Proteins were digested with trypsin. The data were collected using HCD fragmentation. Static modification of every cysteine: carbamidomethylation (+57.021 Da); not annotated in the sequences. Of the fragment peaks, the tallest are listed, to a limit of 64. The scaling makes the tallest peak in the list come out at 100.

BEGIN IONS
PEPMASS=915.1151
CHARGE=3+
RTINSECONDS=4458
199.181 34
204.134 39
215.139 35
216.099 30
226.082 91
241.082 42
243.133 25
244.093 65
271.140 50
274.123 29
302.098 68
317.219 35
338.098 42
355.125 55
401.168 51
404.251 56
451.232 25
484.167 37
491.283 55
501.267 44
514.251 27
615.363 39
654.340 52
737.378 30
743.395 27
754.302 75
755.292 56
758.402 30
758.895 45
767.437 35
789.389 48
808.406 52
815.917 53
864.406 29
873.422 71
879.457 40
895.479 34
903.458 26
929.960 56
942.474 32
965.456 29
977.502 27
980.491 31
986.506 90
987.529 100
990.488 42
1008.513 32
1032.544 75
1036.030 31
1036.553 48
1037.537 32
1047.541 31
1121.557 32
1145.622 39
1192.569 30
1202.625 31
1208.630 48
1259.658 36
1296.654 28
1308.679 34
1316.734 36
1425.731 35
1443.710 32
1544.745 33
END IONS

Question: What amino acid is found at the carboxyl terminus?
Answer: Lysine, symbol K.

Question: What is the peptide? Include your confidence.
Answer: ENEEGNVLLDDGAQNLHQLYSSLGK (high)

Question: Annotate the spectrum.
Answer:
226.082	b2-18
986.506	y18^2
1032.544	y9
754.302	b7-18
873.422	y16^2
244.093	b2
929.960	y17^2
404.251	y4
755.292	b7-17
355.125	b3-18
491.283	y5
815.917	y15^2
654.340	y6
401.168	LDDG internal
271.140	GNV internal
204.134	y2
1145.622	y10
484.167	b4-18
1259.658	y11
317.219	y3
767.437	y7
895.479	y8
1121.557	y21^2
1036.030	y19^2
216.099	a2
758.402	y14^2
864.406	y16-18^2
977.502	y18-18^2

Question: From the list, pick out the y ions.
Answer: y2, y3, y4, y5, y6, y7, y8, y9, y10, y11, y14, y15, y16, y17, y18, y19 and y21.

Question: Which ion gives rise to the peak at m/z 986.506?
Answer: The m/z 986.506 peak is y18^2, meaning the last 18 residues (LLDDGAQNLHQLYSSLGK), charge 2+.

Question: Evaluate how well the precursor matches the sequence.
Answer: The error is +5.0 ppm, given a calculated m/z of 915.1105.